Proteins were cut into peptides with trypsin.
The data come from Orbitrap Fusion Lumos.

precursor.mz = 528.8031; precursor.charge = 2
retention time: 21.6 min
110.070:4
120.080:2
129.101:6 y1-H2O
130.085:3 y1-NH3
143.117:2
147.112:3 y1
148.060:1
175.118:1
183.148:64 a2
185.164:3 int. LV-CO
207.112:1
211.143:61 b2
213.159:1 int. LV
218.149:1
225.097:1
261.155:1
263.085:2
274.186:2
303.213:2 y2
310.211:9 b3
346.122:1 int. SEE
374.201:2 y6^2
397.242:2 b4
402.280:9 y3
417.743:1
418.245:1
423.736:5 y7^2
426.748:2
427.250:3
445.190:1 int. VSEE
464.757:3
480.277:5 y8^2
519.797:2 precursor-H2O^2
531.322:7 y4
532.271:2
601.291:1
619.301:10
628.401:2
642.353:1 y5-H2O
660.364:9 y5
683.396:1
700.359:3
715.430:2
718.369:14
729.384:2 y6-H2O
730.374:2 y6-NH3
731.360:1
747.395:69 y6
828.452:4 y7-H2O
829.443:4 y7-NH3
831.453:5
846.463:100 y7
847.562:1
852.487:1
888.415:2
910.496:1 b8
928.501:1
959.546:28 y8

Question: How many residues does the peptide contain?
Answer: 9 residues in total.

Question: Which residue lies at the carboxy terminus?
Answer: It is lysine (K).

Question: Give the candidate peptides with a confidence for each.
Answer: PLVSEEVRK - firm

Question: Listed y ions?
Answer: y1, y2, y3, y4, y5, y6, y7 and y8.

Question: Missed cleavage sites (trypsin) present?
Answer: 1 missed: after R8.

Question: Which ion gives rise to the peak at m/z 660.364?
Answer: That's y5 at m/z 660.364, in other words the last 5 residues (EEVRK), charge 1+.

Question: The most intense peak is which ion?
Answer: The ion y7 gives the peak at m/z 846.463; it corresponds to the last 7 residues (VSEEVRK), charge 1+.